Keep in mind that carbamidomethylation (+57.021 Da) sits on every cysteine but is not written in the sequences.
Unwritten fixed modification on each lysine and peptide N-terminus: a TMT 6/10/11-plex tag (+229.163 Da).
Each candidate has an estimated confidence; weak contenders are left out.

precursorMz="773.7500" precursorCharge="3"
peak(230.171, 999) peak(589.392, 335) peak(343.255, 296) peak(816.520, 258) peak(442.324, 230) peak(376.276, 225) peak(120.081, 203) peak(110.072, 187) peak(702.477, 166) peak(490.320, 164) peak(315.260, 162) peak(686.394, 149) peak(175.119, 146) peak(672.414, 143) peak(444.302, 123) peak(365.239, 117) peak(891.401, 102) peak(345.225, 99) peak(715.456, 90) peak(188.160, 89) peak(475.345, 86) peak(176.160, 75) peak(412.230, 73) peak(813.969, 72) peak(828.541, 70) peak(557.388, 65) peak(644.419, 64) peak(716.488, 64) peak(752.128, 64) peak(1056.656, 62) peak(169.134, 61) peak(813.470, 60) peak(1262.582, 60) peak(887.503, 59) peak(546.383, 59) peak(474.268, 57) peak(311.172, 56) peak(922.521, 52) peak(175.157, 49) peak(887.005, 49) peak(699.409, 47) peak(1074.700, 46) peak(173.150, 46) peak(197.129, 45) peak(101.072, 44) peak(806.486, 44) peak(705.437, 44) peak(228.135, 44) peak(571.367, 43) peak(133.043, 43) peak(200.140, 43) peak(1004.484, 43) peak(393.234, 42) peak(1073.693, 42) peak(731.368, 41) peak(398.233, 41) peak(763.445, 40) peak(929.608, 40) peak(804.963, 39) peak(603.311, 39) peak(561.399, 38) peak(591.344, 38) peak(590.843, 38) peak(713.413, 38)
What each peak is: 101.072 is imm. Q | 120.081 is imm. F | 133.043 is imm. C(cam) | 175.119 is y1 | 230.171 is tag ion | 315.260 is a1 | 343.255 is b1 | 345.225 is y3 | 442.324 is b2 | 474.268 is y4 | 561.399 is a3 | 589.392 is b3 | 603.311 is y5 | 702.477 is b4 | 731.368 is y6 | 816.520 is b5 | 891.401 is y7 | 929.608 is b6 | 1004.484 is y8 | 1262.582 is y11
Peptide matches:
1. LVFLNLQGNSLCQEEGIR | 99%
Mods: only the fixed ones; Monoisotopic mass: 2318.2256 Da; Error: +1.1 ppm; Bond coverage: 14 of 17; Taxon: Mus musculus; Measured neutral mass: 2318.228 Da

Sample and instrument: The sample is from Mus musculus. Recorded for this sample: material: skeletal muscle. Digest: trypsin. The mass spectrometer used for acquisition was Q Exactive HF.